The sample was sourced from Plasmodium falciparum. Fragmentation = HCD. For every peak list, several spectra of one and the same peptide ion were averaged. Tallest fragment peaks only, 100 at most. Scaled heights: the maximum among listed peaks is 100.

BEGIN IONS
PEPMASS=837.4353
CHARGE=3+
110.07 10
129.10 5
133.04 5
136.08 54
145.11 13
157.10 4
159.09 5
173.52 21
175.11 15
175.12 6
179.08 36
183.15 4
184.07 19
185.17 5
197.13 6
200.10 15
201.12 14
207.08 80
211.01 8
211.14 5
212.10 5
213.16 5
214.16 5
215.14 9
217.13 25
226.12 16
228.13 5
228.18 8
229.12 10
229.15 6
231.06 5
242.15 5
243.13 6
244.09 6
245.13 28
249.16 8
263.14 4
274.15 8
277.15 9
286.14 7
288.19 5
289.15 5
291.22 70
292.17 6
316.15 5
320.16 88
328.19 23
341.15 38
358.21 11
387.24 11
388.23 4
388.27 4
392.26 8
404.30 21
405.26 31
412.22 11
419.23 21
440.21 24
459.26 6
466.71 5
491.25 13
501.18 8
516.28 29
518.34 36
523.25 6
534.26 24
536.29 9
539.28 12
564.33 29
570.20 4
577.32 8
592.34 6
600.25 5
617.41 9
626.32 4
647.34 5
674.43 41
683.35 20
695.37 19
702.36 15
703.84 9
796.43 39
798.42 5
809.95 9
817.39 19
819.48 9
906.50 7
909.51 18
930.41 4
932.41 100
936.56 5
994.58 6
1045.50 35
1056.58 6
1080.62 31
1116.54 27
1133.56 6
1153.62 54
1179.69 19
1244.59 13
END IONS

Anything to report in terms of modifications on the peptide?
Yes; an iTRAQ 4-plex tag on the N-terminus, carbamidomethylation on C16 and an iTRAQ 4-plex tag on K18.

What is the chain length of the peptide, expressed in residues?
18 residues in total.

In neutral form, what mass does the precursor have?
(m/z − 1.00728) × 3 = 2509.284 Da.

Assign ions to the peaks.
291.22 → y1
404.30 → y2
564.33 → y3
695.37 → y4
796.43 → y5
909.51 → y6
1056.58 → y7
1153.62 → y8
577.32 → y8++
274.15 → b1
387.24 → b2
516.28 → b3
702.36 → b4
817.39 → b5
932.41 → b6
1045.50 → b7
1116.54 → b8
1244.59 → b9
358.21 → int. LPF
459.26 → int. PFLT
133.04 → imm. C(cam)
159.09 → imm. W
145.11 → intact tag

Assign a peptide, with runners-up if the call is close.
(itraq4)-EIEWDDLAQLPFLTMC(cam)LK(itraq4) [confident]

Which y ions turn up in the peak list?
y1, y2, y3, y4, y5, y6, y7 and y8.

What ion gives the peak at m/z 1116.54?
m/z 1116.54 corresponds to b8, i.e. the first 8 residues (EIEWDDLA), charge 1+.

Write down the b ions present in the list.
b1, b2, b3, b4, b5, b6, b7, b8 and b9.